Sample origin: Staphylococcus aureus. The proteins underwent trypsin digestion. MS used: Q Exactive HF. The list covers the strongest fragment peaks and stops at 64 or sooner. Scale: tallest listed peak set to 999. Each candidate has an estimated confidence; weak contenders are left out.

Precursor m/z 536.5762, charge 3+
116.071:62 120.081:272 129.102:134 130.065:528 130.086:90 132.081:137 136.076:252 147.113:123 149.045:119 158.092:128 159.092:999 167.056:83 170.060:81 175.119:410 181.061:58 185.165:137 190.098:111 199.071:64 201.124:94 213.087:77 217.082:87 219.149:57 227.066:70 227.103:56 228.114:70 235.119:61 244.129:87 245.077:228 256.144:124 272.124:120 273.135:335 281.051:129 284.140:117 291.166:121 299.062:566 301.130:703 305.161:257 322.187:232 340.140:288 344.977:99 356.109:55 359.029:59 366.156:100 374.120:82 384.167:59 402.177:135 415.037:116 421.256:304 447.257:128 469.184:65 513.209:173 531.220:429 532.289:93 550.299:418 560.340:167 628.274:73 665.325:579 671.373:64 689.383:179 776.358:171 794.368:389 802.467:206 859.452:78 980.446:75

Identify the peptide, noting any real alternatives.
{"HYTEPWEDEVFR": "99%"}

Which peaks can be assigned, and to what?
  120.081 imm. F
  136.076 imm. Y
  158.092 y1-NH3
  159.092 imm. W
  175.119 y1
  217.082 ED-CO internal
  227.066 ED-H2O internal
  227.103 EP internal
  245.077 ED internal
  256.144 PW-CO internal
  273.135 a2
  284.140 PW internal
  301.130 b2
  305.161 y2-NH3
  322.187 y2
  356.109 EDE-H2O internal
  374.120 EDE internal
  384.167 b3-H2O
  402.177 b3
  421.256 y3
  513.209 b4-H2O
  531.220 b4
  532.289 y4-H2O
  550.299 y4
  628.274 b5
  665.325 y5
  776.358 y6-H2O
  794.368 y6
  980.446 y7

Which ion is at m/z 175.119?
m/z 175.119 represents y1, namely the last residue (R), charge 1+.

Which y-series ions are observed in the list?
y1, y2, y3, y4, y5, y6 and y7.

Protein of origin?
Bifunctional AAC/APH (aacA-aphD, P0A0C1), residues 49 to 60 (shared; other genes: 3).